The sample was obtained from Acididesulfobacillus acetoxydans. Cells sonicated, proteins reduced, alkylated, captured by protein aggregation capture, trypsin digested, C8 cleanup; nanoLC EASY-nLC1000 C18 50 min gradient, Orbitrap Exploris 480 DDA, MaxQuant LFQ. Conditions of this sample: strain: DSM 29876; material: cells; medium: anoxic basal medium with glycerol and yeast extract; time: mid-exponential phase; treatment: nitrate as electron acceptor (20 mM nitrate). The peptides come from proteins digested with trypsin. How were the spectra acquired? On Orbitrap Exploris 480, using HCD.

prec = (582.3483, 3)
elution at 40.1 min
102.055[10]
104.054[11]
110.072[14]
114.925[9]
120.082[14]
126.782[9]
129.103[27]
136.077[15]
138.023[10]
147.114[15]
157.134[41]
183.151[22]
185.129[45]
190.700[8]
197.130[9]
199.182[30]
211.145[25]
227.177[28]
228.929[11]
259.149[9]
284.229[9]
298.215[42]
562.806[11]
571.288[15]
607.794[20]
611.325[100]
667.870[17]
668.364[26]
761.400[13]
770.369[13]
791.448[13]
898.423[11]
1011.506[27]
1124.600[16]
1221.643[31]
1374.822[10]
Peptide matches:
  LALLLPLLQGHDWQK: firm
Formula: C83H133N21O20; Monoisotopic mass: 1744.0036 Da; Mass error: +11.2 ppm; Explained intensity: 72%; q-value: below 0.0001; Precursor neutral mass: 1744.023 Da; Order not fixed by the main ion series: L1-A2, G10-Q14
Fragment assignments: 611.325 is y10²⁺; 185.129 is b2; 298.215 is b3; 157.134 is a2; 1221.643 is y10; 199.182 is internal LL-CO; 227.177 is internal LL; 129.103 is y1-H2O; 1011.506 is y8; 211.145 is internal LP; 183.151 is internal LP-CO; 667.870 is y11²⁺; 1124.600 is y9; 147.114 is y1; 110.072 is immonium H; 770.369 is y6; 791.448 is b14-NH3²⁺; 898.423 is y7; 562.806 is y9²⁺